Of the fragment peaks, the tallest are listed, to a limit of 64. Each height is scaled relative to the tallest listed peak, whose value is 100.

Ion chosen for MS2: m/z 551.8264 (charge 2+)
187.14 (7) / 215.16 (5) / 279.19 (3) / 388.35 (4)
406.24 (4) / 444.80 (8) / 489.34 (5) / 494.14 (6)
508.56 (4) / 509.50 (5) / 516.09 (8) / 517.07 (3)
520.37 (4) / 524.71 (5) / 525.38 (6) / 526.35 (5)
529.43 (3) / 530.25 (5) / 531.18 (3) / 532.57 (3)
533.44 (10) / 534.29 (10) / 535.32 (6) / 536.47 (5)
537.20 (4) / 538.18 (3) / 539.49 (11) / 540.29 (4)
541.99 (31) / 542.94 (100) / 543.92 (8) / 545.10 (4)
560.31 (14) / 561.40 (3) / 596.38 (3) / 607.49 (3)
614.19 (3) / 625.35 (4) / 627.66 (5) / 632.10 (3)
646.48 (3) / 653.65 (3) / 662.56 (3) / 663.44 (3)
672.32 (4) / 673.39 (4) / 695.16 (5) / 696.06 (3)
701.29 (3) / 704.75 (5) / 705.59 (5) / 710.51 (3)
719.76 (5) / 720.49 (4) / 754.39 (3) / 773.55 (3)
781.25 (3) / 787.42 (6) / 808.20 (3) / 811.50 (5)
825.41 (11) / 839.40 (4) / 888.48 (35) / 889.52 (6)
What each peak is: 388.35 [y4] | 489.34 [y5] | 560.31 [y6] | 673.39 [y7] | 787.42 [y8] | 888.48 [y9] | 215.16 [b2] | 596.38 [b6-H2O] | 754.39 [b8-H2O] | 825.41 [b9-H2O] | 187.14 [a2] | 542.94 [precursor-H2O 2+] | 561.40 [y6 isotope] | 889.52 [y9 isotope]
Rank 1: TLTNLATGALK
How sure: 99%
Alternative assignments: none
Bond coverage: 6 of 10
Residues the ladder does not order: T1-L2, G8-K11

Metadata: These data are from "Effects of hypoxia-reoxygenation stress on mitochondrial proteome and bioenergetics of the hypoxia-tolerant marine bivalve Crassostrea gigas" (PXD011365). The biological material was derived from Magallana gigas. Sample conditions: material: gill mitochondria; extract: phosphoprotein-enriched mitochondrial proteins. The sample was digested using trypsin. Fragment tolerance: 0.5 m/z.